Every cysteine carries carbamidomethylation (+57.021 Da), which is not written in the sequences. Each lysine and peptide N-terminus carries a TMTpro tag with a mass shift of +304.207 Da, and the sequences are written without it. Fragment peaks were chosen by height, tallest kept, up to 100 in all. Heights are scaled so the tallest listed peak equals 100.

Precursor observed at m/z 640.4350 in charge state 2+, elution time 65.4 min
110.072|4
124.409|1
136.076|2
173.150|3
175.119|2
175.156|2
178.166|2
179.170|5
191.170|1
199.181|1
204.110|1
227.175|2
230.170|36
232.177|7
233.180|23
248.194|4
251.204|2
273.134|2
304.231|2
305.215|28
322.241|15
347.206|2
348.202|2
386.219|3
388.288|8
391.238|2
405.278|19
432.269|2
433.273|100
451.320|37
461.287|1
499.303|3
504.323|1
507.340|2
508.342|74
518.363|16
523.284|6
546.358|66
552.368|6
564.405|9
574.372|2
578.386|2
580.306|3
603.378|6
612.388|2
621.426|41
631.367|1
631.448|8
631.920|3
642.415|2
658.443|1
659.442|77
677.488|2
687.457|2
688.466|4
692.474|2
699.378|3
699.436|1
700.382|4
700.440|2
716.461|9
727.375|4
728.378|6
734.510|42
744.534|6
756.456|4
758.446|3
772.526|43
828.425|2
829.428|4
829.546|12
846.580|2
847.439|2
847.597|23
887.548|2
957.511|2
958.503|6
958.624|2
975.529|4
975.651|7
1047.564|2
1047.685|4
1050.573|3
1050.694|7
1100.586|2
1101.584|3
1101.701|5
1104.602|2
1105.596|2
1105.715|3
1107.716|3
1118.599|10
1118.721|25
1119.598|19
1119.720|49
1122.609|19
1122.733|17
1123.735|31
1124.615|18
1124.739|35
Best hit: AGLLLGK - 0.40 or AGLIIGK - 0.40 or AGILIGK - 0.10
Leucine and isoleucine cannot be told apart here.
Precursor neutral mass: 1278.855 Da
Explained peaks, taking the likeliest candidate:
m/z 433.273: b(2)
m/z 659.442: b(4)
m/z 508.342: y(2)
m/z 546.358: b(3)
m/z 772.526: b(5)
m/z 734.510: y(4)
m/z 621.426: y(3)
m/z 451.320: y(1)
m/z 305.215: whole tag
m/z 847.597: y(5)
m/z 405.278: a(2)
m/z 518.363: a(3)
m/z 829.546: b(6)
m/z 631.448: a(4)
m/z 744.534: a(5)
m/z 631.920: precursor-NH3++
m/z 227.175: int(LL)
m/z 199.181: int(LL-CO)

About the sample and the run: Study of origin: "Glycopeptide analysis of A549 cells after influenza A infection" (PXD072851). Sample conditions: organism: Homo sapiens; influenza A virus; strain: A549; material: cells; fraction: F14. Digest: trypsin. Fragmentation used: HCD.